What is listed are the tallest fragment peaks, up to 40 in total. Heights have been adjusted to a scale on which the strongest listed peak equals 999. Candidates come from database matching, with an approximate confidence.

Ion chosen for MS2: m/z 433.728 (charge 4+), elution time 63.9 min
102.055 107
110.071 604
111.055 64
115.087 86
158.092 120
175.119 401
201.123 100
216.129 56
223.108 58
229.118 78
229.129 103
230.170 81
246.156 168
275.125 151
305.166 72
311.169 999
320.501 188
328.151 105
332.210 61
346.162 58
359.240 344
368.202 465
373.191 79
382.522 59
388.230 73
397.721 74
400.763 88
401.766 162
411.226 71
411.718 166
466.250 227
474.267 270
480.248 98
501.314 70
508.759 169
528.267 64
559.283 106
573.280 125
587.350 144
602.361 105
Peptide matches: {"[TMT6plex]-YRADSHGELDLAR": "99%"}
Mods: a TMT 6/10/11-plex tag on the N-terminus
Molecular formula: C71[13C]4H119N22[15N]O24
Explained intensity: 59%
Cleavages seen: 9 of 12
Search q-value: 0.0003
Order taken from the database: Y1-D4
Explained peaks: 102.06 -> immonium E; 110.07 -> immonium H; 158.09 -> y1-NH3; 175.12 -> y1; 201.12 -> internal-LD-CO; 229.12 -> internal-LD; 229.13 -> y2-NH3; 230.17 -> cleaved tag; 246.16 -> y2; 320.50 -> b6³⁺; 359.24 -> y3; 368.20 -> b4²⁺; 382.52 -> b8³⁺; 411.72 -> b5²⁺; 474.27 -> y4; 480.25 -> b6²⁺; 508.76 -> b7²⁺; 573.28 -> b8²⁺; 587.35 -> y5; 602.36 -> b3-H2O

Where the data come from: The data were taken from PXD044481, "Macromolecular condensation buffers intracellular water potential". Organism: Mus musculus. Conditions of this sample: material: primary lung fibroblasts; tmt channels: control, hypoosmotic, hyperosmotic, low temperature, high temperature (duplicates) mixed in one run. The protein sample was treated with trypsin for digestion. Run on Q Exactive, fragmented with HCD.